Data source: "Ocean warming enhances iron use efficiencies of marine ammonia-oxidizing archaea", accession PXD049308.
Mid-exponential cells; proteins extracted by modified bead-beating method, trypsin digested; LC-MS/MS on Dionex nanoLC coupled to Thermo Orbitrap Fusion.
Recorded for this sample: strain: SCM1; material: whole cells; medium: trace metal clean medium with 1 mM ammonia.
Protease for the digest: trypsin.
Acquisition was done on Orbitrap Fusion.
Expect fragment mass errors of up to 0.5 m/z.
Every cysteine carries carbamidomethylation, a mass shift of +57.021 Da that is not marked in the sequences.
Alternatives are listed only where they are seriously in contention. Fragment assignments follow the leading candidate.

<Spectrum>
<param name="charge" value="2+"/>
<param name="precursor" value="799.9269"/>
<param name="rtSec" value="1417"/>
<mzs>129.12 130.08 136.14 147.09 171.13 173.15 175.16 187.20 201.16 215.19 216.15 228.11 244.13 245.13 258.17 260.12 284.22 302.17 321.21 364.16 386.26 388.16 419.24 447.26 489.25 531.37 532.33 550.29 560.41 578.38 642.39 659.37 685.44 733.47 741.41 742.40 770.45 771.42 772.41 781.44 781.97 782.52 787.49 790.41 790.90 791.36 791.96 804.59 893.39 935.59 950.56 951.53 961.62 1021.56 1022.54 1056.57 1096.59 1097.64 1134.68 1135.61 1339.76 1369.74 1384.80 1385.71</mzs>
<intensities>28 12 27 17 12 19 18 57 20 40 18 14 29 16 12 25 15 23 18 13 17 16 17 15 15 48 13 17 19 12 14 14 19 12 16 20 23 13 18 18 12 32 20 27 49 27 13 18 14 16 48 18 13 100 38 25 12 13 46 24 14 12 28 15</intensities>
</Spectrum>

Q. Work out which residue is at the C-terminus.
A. It is lysine (K).

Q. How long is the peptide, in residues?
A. It contains 14 residues.

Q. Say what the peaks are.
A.
147.09 y1
321.21 y3
531.37 y5
659.37 y6
787.49 y7
950.56 y8
1021.56 y9
1134.68 y10
1384.80 y12
215.19 b2
302.17 b3
578.38 b5
129.12 y1-18
642.39 y6-17
770.45 y7-17
284.22 b3-18
447.26 b4-18
560.41 b5-18
187.20 a2
550.29 a5
790.90 precursor-18^2+
136.14 Imm-Y
532.33 y5 isotope
771.42 y7-17 isotope
951.53 y8 isotope
1022.54 y9 isotope
1135.61 y10 isotope
1385.71 y12 isotope

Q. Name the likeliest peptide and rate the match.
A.
1) TLSYIAYQQPISSK (99%)

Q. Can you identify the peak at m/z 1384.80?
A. What appears at m/z 1384.80 is y12, namely the last 12 residues (SYIAYQQPISSK), charge 1+.

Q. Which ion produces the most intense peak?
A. m/z 1021.56: y9, the last 9 residues (AYQQPISSK), charge 1+.

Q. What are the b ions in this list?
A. b2, b3 and b5.

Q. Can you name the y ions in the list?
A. y1, y3, y5, y6, y7, y8, y9, y10 and y12.